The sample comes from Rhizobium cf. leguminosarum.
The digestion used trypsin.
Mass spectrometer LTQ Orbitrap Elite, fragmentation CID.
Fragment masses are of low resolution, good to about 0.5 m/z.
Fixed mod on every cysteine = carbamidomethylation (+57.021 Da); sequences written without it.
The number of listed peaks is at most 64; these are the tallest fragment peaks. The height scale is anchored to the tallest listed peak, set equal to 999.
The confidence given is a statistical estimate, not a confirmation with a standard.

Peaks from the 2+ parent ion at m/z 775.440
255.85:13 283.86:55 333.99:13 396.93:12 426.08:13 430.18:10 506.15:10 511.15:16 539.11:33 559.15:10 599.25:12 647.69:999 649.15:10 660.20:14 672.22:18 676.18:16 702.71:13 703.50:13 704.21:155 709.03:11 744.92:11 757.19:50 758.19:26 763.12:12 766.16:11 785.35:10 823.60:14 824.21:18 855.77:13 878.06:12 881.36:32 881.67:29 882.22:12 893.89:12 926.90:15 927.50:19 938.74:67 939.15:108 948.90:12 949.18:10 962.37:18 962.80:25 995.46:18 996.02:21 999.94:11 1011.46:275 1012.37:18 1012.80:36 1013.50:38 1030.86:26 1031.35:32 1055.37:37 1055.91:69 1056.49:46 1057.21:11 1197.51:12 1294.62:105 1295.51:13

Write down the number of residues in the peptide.
A total of 14 residues.

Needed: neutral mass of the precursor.
1548.865 Da, the result of (m/z minus 1.00728) times 2.

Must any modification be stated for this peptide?
Negative.

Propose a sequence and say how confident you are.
{"AALPWPELIEAIAR": "99%"}

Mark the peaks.
- 539.11: b5+
- 647.69: y11++
- 704.21: y12++
- 1011.46: y9+
- 1012.37: y9+ isotope
- 1294.62: y11+
- 1295.51: y11+ isotope

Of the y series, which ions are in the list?
y9, y11 and y12.